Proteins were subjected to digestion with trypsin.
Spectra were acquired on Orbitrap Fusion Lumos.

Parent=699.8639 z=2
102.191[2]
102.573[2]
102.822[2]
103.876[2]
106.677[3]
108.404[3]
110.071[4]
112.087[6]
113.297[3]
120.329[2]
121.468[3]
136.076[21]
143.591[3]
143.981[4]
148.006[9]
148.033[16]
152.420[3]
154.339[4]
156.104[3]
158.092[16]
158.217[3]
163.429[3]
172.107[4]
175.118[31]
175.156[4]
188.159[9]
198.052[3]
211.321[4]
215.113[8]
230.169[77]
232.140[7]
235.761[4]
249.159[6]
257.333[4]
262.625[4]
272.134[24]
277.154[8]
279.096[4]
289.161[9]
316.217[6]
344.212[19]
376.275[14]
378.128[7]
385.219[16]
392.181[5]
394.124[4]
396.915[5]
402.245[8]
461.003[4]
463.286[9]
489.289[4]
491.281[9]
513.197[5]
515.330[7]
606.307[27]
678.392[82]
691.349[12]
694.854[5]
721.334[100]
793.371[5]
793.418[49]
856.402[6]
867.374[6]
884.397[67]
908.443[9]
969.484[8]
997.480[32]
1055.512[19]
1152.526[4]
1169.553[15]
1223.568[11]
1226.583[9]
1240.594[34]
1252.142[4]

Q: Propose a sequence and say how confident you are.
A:
1. [TMT6plex]-NFDDYILGGR [very high]

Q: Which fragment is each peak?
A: y1 +R = 175.12; y2 +G = 232.14; y3 +G = 289.16; y4 +L = 402.25; y5 +I = 515.33; y6 +Y = 678.39; y7 +D = 793.42; y8 +D = 908.44; y9 +F = 1055.51; b1 +[TMT6plex]-N = 344.21; b2 +F = 491.28; b3 +D = 606.31; b4 +D = 721.33; b5 +Y = 884.40; b6 +I = 997.48; y1-NH3 = 158.09; y2-NH3 = 215.11; y3-NH3 = 272.13; y4-NH3 = 385.22; b5-NH3 = 867.37; a1 = 316.22; a2 = 463.29; a5 = 856.40; a6 = 969.48; parent-NH3++ = 691.35; internal YI-CO = 249.16; internal YI = 277.15; internal DY = 279.10; internal FDD = 378.13; internal DYI = 392.18; internal DDY = 394.12; imm R-NH3 = 112.09; imm Y = 136.08; cleaved tag = 230.17

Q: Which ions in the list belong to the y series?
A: y1, y2, y3, y4, y5, y6, y7, y8 and y9.

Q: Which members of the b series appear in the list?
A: b1, b2, b3, b4, b5 and b6.

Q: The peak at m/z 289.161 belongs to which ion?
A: The annotation at m/z 289.161 is y3, which stands for the last 3 residues (GGR), charge 1+.